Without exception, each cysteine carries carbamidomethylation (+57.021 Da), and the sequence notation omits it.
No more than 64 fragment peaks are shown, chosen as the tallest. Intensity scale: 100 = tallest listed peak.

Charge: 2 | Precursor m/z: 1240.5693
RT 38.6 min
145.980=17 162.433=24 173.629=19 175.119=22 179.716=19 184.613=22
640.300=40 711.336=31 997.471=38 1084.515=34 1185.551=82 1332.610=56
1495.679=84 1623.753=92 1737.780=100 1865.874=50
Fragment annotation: y1 = 175.12; y6 = 640.30; y7 = 711.34; y11 = 997.47; y12 = 1084.52; y13 = 1185.55; y14 = 1332.61; y15 = 1495.68; y17 = 1623.75; y18 = 1737.78; y19 = 1865.87
Match: SEGDLLQNGAYFTSSGAAASGSYAR 90%
Molecular formula: C105H158N30O40; Theoretical neutral mass: 2479.1252 Da; Matched intensity: 86%; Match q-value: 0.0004; Protein: Probable pectate lyase 1 (At1g04680, Q940Q1); Protein positions: 375-399; Protein's organism: Arabidopsis thaliana; Neutral mass: 2479.124 Da

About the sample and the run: Biological source: Arabidopsis thaliana. Sample conditions: treatment: anti-FLAG immunoprecipitation. The proteins were cleaved with trypsin. Instrument = Orbitrap Fusion Lumos; fragmentation = HCD.